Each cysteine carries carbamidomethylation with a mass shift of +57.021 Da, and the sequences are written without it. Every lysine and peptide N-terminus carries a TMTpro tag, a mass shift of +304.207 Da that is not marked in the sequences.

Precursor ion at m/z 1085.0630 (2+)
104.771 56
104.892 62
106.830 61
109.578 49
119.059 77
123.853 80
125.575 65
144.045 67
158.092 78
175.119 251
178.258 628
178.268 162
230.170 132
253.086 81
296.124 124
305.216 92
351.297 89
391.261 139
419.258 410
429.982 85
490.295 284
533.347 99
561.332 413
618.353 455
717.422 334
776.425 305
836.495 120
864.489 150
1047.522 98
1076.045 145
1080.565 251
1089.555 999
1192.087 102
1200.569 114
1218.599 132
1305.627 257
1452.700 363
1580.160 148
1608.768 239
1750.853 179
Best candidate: NAAGVFSEPSESTGAITAR
Assignment confidence: 99%
Close rivals: none
Elemental formula: C86[13C]7H150N24[15N]2O33 | Precursor mass error: +3.7 ppm | Bonds covered: 10 of 18 | Organism: Mus musculus | Measured neutral mass: 2168.111 Da
Fragment ions: y11 (1089.56), b4 (618.35), b3 (561.33), b1 (419.26), y14 (1452.70), b5 (717.42), y8 (776.43), b2 (490.30), y13 (1305.63), b8 (1080.57), y1 (175.12), y18 (1750.85), b6 (864.49), parent-H2O++ (1076.05), a1 (391.26), y12 (1218.60), a6 (836.50), intact tag (305.22), y1-NH3 (158.09)

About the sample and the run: The biological source of the sample is Mus musculus. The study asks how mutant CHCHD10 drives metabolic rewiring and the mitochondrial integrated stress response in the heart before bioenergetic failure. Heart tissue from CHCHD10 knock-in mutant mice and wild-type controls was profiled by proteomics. Sample details: material: heart. Enzyme used for proteolysis: trypsin. Precursors were fragmented using HCD; instrument: Orbitrap Fusion Lumos.